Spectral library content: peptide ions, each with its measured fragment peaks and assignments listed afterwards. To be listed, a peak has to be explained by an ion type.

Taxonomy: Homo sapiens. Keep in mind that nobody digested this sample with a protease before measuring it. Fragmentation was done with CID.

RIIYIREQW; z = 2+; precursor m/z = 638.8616
- 253.165,"19" b2-NH3+
- 408.264,"22" b6++
- 464.273,"33" b7-NH3++
- 472.787,"94" b7++
- 528.300,"24" b8-NH3++
- 536.815,"35" b8++
- 659.424,"83" b5+
- 894.440,"41" y6+
- 1007.529,"100" y7+
- 1120.615,"72" y8+
Probability correct: 99%